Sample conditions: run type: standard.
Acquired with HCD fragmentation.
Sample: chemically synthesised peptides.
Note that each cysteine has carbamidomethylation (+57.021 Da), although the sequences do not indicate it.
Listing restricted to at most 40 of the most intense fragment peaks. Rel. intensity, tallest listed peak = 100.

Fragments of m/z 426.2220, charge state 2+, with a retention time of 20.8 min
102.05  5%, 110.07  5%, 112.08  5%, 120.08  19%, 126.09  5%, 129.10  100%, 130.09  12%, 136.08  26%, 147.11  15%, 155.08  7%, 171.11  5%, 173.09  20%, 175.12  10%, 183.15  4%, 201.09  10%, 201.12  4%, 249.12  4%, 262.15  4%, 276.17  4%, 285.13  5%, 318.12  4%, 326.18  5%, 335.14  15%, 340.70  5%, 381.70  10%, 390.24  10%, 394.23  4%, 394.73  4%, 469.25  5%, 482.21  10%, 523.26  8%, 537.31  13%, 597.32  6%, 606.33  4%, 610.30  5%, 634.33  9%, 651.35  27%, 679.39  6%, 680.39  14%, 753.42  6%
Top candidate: AENFSRK (prob. 95%)
Error: -0.3 ppm
Peak assignments:
102.05  5% "imm(E)", 110.07  5% "?", 112.08  5% "?", 120.08  19% "imm(F)", 126.09  5% "?", 129.10  100% "y1-H2O", 130.09  12% "y1-NH3", 136.08  26% "?", 147.11  15% "y1", 155.08  7% "?", 171.11  5% "?", 173.09  20% "a2", 175.12  10% "?", 183.15  4% "?", 201.09  10% "b2", 201.12  4% "?", 249.12  4% "?", 262.15  4% "?", 276.17  4% "?", 285.13  5% "?", 318.12  4% "?", 326.18  5% "y5++", 335.14  15% "?", 340.70  5% "?", 381.70  10% "y6-H2O++", 390.24  10% "y3", 394.23  4% "?", 394.73  4% "?", 469.25  5% "?", 482.21  10% "?", 523.26  8% "?", 537.31  13% "y4", 597.32  6% "?", 606.33  4% "?", 610.30  5% "?", 634.33  9% "y5-NH3", 651.35  27% "y5", 679.39  6% "?", 680.39  14% "?", 753.42  6% "?"